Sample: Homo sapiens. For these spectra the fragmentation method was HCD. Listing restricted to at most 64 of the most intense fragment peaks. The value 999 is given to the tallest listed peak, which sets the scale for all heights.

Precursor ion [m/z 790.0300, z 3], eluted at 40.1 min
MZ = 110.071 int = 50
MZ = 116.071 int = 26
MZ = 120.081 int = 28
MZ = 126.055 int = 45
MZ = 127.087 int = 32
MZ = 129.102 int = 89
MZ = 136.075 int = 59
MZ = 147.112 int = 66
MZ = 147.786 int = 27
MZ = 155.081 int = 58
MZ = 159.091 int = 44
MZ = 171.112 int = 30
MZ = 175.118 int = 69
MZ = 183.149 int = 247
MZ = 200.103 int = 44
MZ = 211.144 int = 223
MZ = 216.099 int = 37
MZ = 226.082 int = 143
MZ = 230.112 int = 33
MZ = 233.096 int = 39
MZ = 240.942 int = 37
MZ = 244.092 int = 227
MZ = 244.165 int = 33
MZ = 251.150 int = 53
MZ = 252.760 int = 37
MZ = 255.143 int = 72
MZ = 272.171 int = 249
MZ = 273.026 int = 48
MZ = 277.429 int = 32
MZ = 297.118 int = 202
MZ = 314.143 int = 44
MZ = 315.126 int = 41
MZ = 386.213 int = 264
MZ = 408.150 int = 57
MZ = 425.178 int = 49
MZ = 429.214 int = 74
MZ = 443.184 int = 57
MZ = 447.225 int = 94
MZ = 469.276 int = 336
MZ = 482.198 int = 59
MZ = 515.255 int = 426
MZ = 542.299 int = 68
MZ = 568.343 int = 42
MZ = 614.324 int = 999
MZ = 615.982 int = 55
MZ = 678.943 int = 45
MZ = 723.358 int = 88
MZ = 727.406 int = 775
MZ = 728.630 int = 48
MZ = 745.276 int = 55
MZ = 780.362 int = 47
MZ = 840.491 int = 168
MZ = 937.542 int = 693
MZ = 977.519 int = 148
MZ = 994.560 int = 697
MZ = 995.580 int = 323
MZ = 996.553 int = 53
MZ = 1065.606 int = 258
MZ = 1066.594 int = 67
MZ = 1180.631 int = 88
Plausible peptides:
1) ENAQGSWN(deam)GDQDAGPLLVENPR [strong]
2) ENAQGSWNGDQ(deam)DAGPLLVENPR [very weak]
The fragments leave the site open.
PTMs: deamidation on N8
Formula: C99H150N30O38
Calculated monoisotopic mass: 2367.0727 Da
Explained intensity: 77%
Backbone bonds with an ion: 14 of 21
Species: Homo sapiens
Precursor neutral mass: 2367.068 Da
Peaks accounted for (top candidate):
- internal GP-CO, 127.087
- internal GP, 155.081
- Imm-W, 159.091
- y1, 175.118
- internal PL-CO, 183.149
- internal AQ, 200.103
- internal PL, 211.144
- a2, 216.099
- b2-H2O, 226.082
- b2, 244.092
- y2-NH3, 255.143
- y2, 272.171
- b3-H2O, 297.118
- internal NAQ, 314.143
- b3, 315.126
- y3, 386.213
- b4-H2O, 425.178
- b4, 443.184
- y8 2+, 469.276
- b5-H2O, 482.198
- y4, 515.255
- y5, 614.324
- y6, 727.406
- y7, 840.491
- y8, 937.542
- y9, 994.560
- y10, 1065.606
- y11, 1180.631